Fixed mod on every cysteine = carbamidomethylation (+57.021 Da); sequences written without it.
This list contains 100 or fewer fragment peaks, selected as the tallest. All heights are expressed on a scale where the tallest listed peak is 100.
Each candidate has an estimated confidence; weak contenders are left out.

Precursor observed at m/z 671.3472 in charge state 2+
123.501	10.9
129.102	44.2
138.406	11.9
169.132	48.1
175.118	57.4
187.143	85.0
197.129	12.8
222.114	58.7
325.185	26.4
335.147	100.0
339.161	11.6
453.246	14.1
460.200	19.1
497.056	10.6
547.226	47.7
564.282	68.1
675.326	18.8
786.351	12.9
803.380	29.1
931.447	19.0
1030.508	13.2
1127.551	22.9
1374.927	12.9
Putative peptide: TLPVQQKPDCR
Confidence in the match: very strong, 99%
Chemical formula: C56H96N18O18S; Monoisotopic mass: 1340.6871 Da; Error: -5.4 ppm; Explained intensity: 70%; Bond coverage: 8 of 10; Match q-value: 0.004
Fragment ions:
mz,ion
335.147,y(2)
187.143,a(2)
564.282,y(9)(2+)
175.118,y(1)
547.226,y(4)
803.380,y(6)
325.185,internal PVQ
1127.551,y(9)
931.447,y(7)
675.326,y(5)
453.246,internal PVQQ
1030.508,y(8)
786.351,y(6)-NH3
197.129,b(2)-H2O

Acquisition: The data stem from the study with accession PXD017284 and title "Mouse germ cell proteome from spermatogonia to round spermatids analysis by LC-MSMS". This one is from Mus musculus. Experimental condition: material: male germ cells; fraction: fraction 3. Proteolysis: trypsin. Tandem mass spectra were obtained on Q Exactive HF by means of HCD fragmentation.